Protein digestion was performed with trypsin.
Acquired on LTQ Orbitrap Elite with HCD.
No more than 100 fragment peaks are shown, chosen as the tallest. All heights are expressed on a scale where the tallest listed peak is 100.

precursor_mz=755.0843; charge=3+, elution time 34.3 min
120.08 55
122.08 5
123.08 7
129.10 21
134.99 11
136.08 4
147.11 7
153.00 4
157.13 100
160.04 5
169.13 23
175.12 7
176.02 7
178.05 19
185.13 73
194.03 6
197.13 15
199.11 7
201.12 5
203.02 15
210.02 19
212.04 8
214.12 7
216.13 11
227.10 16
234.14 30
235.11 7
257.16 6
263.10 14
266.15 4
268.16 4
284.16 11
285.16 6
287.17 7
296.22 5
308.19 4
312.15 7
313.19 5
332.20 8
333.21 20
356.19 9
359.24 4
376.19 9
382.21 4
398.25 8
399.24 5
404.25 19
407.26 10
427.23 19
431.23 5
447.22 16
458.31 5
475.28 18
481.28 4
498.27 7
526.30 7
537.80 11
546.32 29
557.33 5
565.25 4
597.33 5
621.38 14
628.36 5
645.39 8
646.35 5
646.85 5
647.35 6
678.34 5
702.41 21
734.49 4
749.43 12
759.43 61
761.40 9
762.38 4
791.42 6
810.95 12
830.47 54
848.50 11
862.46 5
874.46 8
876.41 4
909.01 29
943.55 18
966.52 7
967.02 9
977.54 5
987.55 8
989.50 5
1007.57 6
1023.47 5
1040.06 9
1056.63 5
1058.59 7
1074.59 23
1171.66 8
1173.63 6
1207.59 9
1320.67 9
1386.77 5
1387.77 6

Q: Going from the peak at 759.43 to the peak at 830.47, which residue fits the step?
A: With a residue mass of 71.04, alanine (A) matches the gap of 71.04.

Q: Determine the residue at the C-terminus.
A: K (lysine).

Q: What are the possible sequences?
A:
* ALFDPVSFSKDLLAGGVAAAVSK [almost certain]

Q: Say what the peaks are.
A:
157.13 a2
185.13 b2
759.43 y9
120.08 immonium F
830.47 y10
234.14 y2
546.32 y6
909.01 y19++
169.13 internal PV-CO
129.10 y1-H2O
702.41 y8
333.21 y3
404.25 y4
475.28 y5
943.55 y11
447.22 b4
197.13 internal PV
263.10 internal FD
810.95 y17++
284.16 internal PVS
216.13 y2-H2O
1320.67 b12
967.02 y20++ 13C
376.19 internal LFD
1040.06 y21++
1207.59 b11
1171.66 y13
332.20 b3
645.39 y7
312.15 internal DPV
214.12 internal GGV
235.11 internal SF
147.11 y1
966.52 y20++
431.23 internal PVSF
628.36 y7-NH3
313.19 internal VAAA
1056.63 y12
646.35 internal PVSFSK
266.15 internal PVS-H2O

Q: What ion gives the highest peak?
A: The ion observed at m/z 157.13 is a2. It represents the first 2 residues (AL), charge 1+, minus CO.

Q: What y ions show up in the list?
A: y1, y2, y3, y4, y5, y6, y7, y8, y9, y10, y11, y12, y13, y17, y19, y20 and y21.

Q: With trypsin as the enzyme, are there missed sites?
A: 1, located after K10.